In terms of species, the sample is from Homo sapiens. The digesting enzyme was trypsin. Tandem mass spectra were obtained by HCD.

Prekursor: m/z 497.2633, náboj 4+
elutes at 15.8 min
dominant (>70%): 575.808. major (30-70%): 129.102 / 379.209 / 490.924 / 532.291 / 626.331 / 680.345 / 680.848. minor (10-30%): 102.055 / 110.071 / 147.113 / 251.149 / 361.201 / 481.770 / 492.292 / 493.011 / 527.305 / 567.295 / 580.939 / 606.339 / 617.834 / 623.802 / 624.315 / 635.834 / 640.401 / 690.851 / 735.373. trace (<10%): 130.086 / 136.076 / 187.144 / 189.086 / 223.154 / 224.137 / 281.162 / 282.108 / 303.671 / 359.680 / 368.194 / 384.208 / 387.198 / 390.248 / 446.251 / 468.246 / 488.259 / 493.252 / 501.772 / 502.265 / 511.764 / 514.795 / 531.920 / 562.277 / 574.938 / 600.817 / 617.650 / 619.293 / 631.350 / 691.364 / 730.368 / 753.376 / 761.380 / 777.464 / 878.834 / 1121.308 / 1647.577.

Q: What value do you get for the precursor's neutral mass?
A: 1985.024 Da. Working: subtract the proton mass 1.00728 from the m/z, then multiply by 4.

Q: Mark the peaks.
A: [(147.11, "y1 +K"), (390.25, "y3 +SR"), (527.31, "y4 +H"), (446.25, "y7(2+) +NHI"), (481.77, "y8(2+) +A"), (532.29, "y9(2+) +T"), (575.81, "y10(2+) +S"), (384.21, "y10(3+)"), (626.33, "y11(2+) +T"), (690.85, "y12(2+) +E"), (251.15, "b2 +HL"), (379.21, "b3 +Q"), (492.29, "b4 +L"), (606.34, "b5 +N"), (303.67, "b5(2+)"), (735.37, "b6 +E"), (368.19, "b6(2+)"), (730.37, "b13(2+)"), (129.10, "y1-H2O"), (130.09, "y1-NH3"), (567.30, "y10-NH3(2+)"), (361.20, "b3-H2O"), (359.68, "b6-NH3(2+)"), (223.15, "a2"), (493.01, "p-NH3(4+)"), (189.09, "internal-TS"), (102.06, "imm E"), (110.07, "imm H")]

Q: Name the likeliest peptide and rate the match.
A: HLQLNETSTANHIHSRK
Certainty: 0.99